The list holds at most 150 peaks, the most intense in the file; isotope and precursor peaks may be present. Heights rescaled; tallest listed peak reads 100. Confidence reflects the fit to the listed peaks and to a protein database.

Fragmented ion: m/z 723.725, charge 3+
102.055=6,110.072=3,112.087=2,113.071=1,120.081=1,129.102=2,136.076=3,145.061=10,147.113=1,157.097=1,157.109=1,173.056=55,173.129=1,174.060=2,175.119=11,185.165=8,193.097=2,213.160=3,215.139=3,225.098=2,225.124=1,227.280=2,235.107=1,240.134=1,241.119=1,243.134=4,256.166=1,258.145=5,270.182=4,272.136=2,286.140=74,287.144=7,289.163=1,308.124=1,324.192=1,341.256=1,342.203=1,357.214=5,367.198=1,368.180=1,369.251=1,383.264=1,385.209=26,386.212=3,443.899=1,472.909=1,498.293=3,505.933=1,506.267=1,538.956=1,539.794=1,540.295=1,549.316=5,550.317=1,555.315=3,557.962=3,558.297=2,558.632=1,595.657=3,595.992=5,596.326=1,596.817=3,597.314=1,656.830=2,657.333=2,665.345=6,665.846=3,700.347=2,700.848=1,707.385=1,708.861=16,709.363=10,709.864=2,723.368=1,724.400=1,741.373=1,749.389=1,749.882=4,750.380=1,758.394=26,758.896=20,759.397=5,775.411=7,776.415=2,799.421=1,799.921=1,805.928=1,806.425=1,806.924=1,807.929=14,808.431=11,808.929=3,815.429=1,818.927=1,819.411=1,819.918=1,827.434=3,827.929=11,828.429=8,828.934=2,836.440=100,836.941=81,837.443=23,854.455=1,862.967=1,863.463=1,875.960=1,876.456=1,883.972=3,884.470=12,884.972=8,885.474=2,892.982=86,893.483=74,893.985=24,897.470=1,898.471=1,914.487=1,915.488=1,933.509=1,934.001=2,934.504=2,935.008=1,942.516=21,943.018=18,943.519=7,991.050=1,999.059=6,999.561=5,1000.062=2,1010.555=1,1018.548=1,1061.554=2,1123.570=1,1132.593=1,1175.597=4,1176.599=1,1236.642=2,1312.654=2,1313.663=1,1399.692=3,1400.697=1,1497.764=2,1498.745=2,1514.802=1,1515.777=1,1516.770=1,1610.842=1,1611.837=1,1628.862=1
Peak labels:
175.119: y_1
289.163: y_2
549.316: y_4
775.411: y_6
539.794: y_8^2
596.817: y_9^2
665.345: y_10^2
708.861: y_11^2
1515.777: y_12
758.394: y_12^2
807.929: y_13^2
836.440: y_14^2
892.982: y_15^2
595.657: y_15^3
942.516: y_16^2
999.059: y_17^2
173.056: b_1
286.140: b_2
385.209: b_3
498.293: b_4
555.315: b_5
884.470: b_15^2
157.109: y_1-18
272.136: y_2-17
914.487: y_7-17
1061.554: y_8-17
1175.597: y_9-17
1312.654: y_10-17
656.830: y_10-17^2
1399.692: y_11-17
700.347: y_11-17^2
1497.764: y_12-18
1498.745: y_12-17
749.389: y_12-18^2
749.882: y_12-17^2
799.421: y_13-17^2
827.434: y_14-18^2
827.929: y_14-17^2
883.972: y_15-18^2
933.509: y_16-18^2
934.001: y_16-17^2
367.198: b_3-18
145.061: a_1
258.145: a_2
357.214: a_3
129.102: int GV-28
157.097: int GV
185.165: int LV-28
213.160: int LV
225.098: int SH
256.166: int GVV
270.182: int VLG
369.251: int VLGV
383.264: int LVLG
102.055: Imm-E
110.072: Imm-H
112.087: Imm-R-17
120.081: Imm-F
174.060: b_1 iso1
287.144: b_2 iso1
386.212: b_3 iso1
540.295: y_8^2 iso1
550.317: y_4 iso1
595.992: y_15^3 iso1
596.326: y_15^3 iso2
597.314: y_9^2 iso1
657.333: y_10-17^2 iso1
665.846: y_10^2 iso1
700.848: y_11-17^2 iso1
709.363: y_11^2 iso1
709.864: y_11^2 iso2
750.380: y_12-17^2 iso1
758.896: y_12^2 iso1
759.397: y_12^2 iso2
776.415: y_6 iso1
799.921: y_13-17^2 iso1
808.431: y_13^2 iso1
808.929: y_13^2 iso2
828.429: y_14-17^2 iso1
828.934: y_14-17^2 iso2
836.941: y_14^2 iso1
837.443: y_14^2 iso2
884.972: b_15^2 iso1
885.474: b_15^2 iso2
893.483: y_15^2 iso1
893.985: y_15^2 iso2
915.488: y_7-17 iso1
934.504: y_16-17^2 iso1
935.008: y_16-17^2 iso2
943.018: y_16^2 iso1
943.519: y_16^2 iso2
999.561: y_17^2 iso1
1000.062: y_17^2 iso2
1176.599: y_9-17 iso1
1313.663: y_10-17 iso1
1400.697: y_11-17 iso1
1516.770: y_12 iso1
Putative IDs:
1) [+43.0058]-ELVLGVVSHNFRPEFINR	90%
PTMs: carbamylation on the N-terminus
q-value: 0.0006
Precursor neutral mass: 2168.153 Da

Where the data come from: Enzyme: trypsin. The experiment used HCD for fragmentation.